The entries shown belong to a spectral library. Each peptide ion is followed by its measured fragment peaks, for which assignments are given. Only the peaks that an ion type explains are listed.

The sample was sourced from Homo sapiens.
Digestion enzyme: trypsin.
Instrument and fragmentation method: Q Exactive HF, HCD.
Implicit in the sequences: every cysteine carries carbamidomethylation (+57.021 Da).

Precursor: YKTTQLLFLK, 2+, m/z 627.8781
101.072 4 Imm-Q
101.108 1 Imm-K
120.082 6 Imm-F
129.103 100 y1-H2O
130.087 7 y1-NH3
136.076 18 Imm-Y
147.114 15 y1
260.197 8 y2
261.160 1 int(LF)
275.140 5 b2-NH3
292.166 14 b2
313.153 2 int(TTQ-H2O)
331.166 2 int(TTQ)
343.201 2 int(TQL)
393.218 4 b3
407.267 10 y3
444.249 7 int(TTQL)
520.355 4 y4
537.838 2 y9-NH3^2+
546.348 4 y9^2+
633.440 4 y5
761.491 2 y6
848.477 1 b7
862.546 7 y7
945.569 2 y8-H2O
963.593 25 y8
Estimated probability: 0.99

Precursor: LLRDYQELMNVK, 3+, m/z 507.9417
129.103 32 y1-H2O
130.086 42 y1-NH3
136.076 72 Imm-Y
147.113 88 y1
199.181 66 a2
243.135 21 int(EL)
246.092 74 int(MN)
246.182 66 y2
360.225 80 y3
491.267 100 y4
498.306 87 b4
604.352 82 y5
661.371 31 b5
789.428 22 b6
Estimated probability: 0.99

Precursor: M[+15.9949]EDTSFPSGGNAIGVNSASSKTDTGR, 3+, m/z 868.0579
185.092 8 int(PS)
213.087 5 b2-CH4SO
245.077 9 int(ED)
249.090 12 a2
259.074 11 b2-H2O
277.086 30 b2
300.131 8 int(GGNA)
328.115 10 b3-CH4SO
333.189 39 y3
374.103 3 b3-H2O
392.113 31 b3
413.177 10 int(PSGGN)
429.161 3 b4-CH4SO
448.216 7 y4
475.146 8 b4-H2O
484.216 24 int(PSGGNA)
493.162 19 b4
549.265 14 y5
562.185 12 b5-H2O
562.271 4 y11^2+
580.188 5 b5
640.312 8 y13^2+
663.260 6 b6-CH4SO
677.357 8 y6
696.859 3 y14^2+
709.257 11 b6-H2O
727.267 5 b6
732.381 5 y15^2+
764.398 9 y7
817.904 5 y17^2+
846.418 10 y18^2+
851.423 22 y8
881.416 5 y19-NH3^2+
889.930 10 y19^2+
922.458 12 y9
929.458 8 y20-H2O^2+
929.954 19 y20-NH3^2+
938.463 100 y20^2+
1009.493 18 y10
1012.001 15 y21^2+
1055.503 6 y22^2+
1106.518 7 y11-NH3
1123.536 49 y11
1163.549 5 y24^2+
1222.601 14 y12
1261.625 5 y13-H2O
1262.601 8 y13-NH3
1279.627 99 y13
1392.710 29 y14
1463.742 10 y15
1875.913 3 y20
Estimated probability: 0.99